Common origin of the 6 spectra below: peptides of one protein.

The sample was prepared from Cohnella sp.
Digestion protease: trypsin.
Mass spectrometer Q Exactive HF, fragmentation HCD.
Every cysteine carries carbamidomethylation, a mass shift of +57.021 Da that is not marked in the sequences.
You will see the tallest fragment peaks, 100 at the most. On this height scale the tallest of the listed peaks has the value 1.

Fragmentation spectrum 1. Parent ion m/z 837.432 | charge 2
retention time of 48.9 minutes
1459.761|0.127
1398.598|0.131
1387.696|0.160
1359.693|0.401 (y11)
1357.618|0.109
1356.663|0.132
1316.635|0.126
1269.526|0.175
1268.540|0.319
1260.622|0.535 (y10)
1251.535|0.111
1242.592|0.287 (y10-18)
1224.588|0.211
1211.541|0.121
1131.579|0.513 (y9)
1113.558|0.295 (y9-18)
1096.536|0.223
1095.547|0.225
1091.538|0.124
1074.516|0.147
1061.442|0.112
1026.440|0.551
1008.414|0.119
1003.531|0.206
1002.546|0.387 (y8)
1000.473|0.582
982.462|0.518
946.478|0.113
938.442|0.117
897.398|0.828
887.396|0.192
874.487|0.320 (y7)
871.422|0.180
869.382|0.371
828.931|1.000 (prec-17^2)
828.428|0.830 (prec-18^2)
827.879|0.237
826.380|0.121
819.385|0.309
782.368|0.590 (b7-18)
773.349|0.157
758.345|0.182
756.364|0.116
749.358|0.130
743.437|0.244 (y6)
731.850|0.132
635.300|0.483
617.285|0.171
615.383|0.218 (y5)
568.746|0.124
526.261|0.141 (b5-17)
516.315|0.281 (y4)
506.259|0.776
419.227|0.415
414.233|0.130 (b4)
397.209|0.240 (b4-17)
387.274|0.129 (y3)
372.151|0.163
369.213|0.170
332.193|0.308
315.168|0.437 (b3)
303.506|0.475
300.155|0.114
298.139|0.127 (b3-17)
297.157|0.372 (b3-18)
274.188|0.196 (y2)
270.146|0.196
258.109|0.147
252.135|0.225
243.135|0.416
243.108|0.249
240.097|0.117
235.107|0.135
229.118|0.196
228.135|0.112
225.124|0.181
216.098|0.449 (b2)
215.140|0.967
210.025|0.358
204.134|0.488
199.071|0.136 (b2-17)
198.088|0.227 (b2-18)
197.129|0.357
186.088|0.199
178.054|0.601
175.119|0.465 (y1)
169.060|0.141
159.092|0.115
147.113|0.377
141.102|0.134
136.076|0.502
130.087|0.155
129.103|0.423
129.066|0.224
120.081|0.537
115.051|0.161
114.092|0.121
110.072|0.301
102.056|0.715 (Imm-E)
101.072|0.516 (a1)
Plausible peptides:
1. QSVVEEQMQVEIVR - almost certain

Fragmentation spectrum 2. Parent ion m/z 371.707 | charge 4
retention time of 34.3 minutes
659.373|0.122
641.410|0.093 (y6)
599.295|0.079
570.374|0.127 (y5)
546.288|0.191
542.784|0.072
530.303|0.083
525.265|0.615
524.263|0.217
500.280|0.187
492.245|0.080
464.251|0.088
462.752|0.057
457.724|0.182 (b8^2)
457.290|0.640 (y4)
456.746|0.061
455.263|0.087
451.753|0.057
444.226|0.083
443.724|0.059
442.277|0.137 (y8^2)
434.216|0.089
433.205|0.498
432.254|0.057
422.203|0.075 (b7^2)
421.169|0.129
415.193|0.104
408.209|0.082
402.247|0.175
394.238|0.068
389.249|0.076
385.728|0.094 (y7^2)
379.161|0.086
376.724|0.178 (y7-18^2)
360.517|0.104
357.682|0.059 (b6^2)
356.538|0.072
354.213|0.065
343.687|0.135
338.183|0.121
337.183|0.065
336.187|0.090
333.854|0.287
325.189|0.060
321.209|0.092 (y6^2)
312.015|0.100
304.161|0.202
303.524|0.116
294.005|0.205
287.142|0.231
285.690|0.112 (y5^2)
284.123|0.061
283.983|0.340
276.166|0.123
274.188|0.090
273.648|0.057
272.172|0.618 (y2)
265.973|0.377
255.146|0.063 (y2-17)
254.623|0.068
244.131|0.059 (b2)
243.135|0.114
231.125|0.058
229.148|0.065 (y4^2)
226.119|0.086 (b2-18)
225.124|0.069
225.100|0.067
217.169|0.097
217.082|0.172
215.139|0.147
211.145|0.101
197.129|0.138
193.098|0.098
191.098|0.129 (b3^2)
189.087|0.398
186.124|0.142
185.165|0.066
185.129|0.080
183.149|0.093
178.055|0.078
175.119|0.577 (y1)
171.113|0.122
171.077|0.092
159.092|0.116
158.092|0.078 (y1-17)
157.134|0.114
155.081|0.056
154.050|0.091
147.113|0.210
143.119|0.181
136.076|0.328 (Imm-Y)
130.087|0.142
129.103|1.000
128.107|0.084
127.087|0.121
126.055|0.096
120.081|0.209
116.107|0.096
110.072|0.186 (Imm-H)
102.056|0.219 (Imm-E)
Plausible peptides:
1. DKHGYLEALGKPR - almost certain

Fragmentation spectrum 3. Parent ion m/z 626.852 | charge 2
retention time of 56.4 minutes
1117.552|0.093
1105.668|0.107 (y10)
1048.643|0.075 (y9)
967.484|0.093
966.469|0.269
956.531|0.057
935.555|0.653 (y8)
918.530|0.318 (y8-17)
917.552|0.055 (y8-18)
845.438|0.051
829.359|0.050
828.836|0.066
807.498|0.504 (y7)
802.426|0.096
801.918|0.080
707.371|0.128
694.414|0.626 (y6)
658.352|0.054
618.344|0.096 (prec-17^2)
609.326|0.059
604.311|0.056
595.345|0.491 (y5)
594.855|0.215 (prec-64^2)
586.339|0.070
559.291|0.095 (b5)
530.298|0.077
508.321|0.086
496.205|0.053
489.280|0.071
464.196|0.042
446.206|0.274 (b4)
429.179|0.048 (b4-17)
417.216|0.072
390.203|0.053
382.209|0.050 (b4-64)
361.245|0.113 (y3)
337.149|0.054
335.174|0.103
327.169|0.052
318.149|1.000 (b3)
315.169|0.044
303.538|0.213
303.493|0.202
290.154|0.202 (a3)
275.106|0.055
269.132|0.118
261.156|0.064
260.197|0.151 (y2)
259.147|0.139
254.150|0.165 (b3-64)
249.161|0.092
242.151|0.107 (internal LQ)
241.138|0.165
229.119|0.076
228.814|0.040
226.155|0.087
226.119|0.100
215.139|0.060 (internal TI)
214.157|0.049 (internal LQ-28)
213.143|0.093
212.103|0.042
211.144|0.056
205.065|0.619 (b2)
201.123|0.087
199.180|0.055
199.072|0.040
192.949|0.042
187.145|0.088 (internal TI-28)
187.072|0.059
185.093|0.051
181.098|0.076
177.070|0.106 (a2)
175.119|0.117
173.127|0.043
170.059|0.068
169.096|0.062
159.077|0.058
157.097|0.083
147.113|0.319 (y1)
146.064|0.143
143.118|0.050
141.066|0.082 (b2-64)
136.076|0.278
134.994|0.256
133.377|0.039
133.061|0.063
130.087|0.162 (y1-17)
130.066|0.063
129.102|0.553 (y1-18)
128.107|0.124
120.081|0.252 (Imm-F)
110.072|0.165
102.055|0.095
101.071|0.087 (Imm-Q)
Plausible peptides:
1. M[+15.9949]GLQIVSFTIK - almost certain

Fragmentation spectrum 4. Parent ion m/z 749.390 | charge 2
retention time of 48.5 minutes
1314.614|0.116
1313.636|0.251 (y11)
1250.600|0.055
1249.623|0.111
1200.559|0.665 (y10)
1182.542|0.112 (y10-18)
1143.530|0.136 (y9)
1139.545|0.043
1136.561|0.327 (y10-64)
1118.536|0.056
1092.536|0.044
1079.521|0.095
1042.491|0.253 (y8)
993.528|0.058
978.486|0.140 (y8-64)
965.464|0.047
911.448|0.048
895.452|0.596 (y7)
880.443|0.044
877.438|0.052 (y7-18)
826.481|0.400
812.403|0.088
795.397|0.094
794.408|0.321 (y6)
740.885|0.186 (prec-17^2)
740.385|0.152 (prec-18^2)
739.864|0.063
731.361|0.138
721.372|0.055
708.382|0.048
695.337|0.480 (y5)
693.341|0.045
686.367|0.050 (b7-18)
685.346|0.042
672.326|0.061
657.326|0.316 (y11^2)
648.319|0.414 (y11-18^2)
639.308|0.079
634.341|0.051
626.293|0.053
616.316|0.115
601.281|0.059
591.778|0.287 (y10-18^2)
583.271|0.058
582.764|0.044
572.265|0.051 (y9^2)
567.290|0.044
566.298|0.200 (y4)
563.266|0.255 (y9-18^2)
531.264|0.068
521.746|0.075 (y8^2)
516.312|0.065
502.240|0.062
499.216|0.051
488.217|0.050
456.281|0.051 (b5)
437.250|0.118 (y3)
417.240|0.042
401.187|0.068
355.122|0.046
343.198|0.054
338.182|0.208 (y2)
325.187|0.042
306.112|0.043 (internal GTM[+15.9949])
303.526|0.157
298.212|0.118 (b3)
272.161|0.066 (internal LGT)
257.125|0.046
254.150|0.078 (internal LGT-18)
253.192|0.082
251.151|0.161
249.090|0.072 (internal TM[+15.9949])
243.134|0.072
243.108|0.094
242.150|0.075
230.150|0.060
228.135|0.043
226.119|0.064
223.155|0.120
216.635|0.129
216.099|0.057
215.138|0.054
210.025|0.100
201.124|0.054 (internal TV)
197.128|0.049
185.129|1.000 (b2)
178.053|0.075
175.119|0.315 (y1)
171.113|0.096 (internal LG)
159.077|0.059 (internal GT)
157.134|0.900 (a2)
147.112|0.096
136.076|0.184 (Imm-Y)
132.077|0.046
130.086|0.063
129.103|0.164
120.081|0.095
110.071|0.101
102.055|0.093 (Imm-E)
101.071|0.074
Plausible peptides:
1. AILGTM[+15.9949]TVEEVYR - almost certain

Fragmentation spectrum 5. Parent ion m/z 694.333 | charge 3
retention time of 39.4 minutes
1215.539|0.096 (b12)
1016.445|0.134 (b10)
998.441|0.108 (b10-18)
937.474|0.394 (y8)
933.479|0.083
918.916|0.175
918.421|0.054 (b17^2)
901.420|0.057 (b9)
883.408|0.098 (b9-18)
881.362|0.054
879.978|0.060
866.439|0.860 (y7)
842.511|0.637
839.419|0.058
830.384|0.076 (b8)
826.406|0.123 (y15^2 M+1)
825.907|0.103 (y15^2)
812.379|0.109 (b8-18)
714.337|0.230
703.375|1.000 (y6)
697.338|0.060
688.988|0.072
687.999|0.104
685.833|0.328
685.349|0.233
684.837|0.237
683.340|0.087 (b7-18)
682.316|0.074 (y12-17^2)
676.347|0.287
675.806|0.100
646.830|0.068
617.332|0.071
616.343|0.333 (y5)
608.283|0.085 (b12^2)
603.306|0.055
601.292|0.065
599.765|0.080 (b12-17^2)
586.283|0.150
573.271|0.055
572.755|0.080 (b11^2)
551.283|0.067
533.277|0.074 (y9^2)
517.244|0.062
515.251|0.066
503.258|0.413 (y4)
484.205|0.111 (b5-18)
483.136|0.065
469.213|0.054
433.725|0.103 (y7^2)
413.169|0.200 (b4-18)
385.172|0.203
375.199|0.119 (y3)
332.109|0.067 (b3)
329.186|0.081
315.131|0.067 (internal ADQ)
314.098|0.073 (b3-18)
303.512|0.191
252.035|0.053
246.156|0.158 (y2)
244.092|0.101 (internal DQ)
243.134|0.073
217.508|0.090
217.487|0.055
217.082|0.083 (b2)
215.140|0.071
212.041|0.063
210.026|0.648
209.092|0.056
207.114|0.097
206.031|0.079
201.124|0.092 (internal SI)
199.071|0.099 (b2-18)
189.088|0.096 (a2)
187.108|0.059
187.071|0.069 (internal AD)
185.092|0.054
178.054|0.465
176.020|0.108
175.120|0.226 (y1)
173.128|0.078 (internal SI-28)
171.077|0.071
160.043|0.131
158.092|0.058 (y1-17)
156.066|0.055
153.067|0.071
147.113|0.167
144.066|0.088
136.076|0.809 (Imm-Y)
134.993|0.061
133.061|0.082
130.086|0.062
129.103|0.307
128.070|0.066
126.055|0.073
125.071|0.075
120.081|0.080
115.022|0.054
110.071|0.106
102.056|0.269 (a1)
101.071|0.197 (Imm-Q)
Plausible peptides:
1. ESDVAKAEADQAYSIQEAR - almost certain

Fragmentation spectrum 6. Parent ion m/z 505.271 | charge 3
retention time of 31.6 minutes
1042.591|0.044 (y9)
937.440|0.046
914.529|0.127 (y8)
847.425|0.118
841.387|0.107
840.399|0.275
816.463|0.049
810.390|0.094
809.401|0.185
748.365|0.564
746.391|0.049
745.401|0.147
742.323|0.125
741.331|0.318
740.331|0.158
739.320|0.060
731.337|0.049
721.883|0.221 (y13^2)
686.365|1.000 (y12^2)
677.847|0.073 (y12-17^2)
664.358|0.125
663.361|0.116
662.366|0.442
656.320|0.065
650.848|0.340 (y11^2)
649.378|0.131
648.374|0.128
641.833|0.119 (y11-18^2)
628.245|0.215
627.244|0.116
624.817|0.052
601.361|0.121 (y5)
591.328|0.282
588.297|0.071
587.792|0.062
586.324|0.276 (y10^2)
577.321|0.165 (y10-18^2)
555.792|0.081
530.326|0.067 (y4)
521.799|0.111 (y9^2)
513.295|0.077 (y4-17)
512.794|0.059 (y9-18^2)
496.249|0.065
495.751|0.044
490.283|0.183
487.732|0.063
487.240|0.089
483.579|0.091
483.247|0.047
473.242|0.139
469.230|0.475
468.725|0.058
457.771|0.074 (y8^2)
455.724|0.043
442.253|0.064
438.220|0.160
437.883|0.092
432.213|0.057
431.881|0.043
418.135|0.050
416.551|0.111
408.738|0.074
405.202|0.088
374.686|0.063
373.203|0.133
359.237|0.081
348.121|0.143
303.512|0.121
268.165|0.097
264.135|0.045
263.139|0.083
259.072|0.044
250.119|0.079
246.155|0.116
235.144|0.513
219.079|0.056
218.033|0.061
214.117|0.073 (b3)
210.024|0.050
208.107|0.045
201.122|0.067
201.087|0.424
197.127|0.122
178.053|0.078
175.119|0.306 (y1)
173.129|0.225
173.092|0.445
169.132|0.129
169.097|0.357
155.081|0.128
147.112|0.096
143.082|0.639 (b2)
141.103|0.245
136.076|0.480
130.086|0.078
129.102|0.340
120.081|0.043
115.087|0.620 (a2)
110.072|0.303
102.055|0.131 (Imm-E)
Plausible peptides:
1. AAAEEQGQKAELLR - almost certain

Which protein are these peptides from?
Flotillin family protein (KB449_15910, A0ABT6TI35, Cohnella hashimotonis).

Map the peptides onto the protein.
AILGTMTVEEVYR (147-159), MGLQIVSFTIK (179-189), DKHGYLEALGKPR (193-205), AAAEEQGQKAELLR (229-242), ESDVAKAEADQAYSIQEAR (263-281), QSVVEEQMQVEIVR (284-297).

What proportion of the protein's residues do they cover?
84 of 514 residues (16%).